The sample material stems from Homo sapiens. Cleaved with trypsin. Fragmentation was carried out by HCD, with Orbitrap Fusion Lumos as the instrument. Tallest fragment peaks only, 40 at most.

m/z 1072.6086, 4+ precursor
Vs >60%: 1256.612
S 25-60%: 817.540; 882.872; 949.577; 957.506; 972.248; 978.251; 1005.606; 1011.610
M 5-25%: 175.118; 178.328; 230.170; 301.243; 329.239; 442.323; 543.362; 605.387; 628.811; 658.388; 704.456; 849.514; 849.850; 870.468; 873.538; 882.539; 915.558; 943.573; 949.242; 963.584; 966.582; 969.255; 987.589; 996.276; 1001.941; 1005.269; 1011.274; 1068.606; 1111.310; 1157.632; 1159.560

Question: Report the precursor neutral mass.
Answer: The calculation (m/z − 1.00728) × 4 returns 4286.405 Da.

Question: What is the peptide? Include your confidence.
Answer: [+229.1629]-VIYVLPMLTIK[+229.1629]EDK[+229.1629]GTGVVTSVPSDSPDDIAALR
Assignment confidence: 0.99

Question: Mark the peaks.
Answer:
ion	m/z
y12	1256.612
b22^3+i	1011.610
b20^3+i	949.577
y9	957.506
b5	817.540
b18^3+i	882.872
b21^3	978.251
b1	329.239
b19^3	915.558
b4	704.456
y5	543.362
cleaved tag	230.170
b22^3	1011.274
y12^2	628.811
b3	605.387
b2	442.323
y8	870.468
y6	658.388
b18^3	882.539
b20^3	949.242
b17^3+i	849.850
b13^2	987.589
y11	1159.560
y21^2	1157.632
a1	301.243
y1	175.118
b17^3	849.514